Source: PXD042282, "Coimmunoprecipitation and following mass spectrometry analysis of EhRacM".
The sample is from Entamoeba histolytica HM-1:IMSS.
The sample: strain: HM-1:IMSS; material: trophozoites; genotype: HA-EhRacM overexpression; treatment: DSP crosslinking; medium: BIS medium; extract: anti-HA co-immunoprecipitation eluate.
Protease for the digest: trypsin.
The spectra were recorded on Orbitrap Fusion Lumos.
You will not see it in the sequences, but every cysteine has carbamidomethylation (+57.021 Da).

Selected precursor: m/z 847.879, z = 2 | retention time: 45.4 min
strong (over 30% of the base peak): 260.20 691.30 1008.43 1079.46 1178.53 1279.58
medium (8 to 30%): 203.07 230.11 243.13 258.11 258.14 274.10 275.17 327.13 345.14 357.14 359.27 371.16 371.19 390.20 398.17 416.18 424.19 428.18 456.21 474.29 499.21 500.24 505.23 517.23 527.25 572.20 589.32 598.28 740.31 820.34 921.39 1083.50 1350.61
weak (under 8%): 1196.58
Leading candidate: AASDATVASTEWDDQK
Conf.: 0.99
Molecular formula: C70H107N19O30
Calculated mass: 1693.7431 Da
Cleavages seen: 12 of 15
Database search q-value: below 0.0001
From protein: Small ribosomal subunit protein uS2 (EHI_081410, C4M5A0)
Precursor neutral mass: 1693.743 Da
Stretches of unproven order: A1-S3, Q15-K16
Assigned peaks:
SD internal	203.07
b3+	230.11
y2-NH3+	258.14
ASD internal	274.10
y2+	275.17
b4-H2O+	327.13
b4+	345.14
y3+	390.20
b5-H2O+	398.17
b5+	416.18
b6-H2O+	499.21
y4+	505.23
b6+	517.23
b7-H2O+	598.28
y5+	691.30
y6+	820.34
y7+	921.39
y8+	1008.43
y9+	1079.46
y10+	1178.53
y11+	1279.58
y12+	1350.61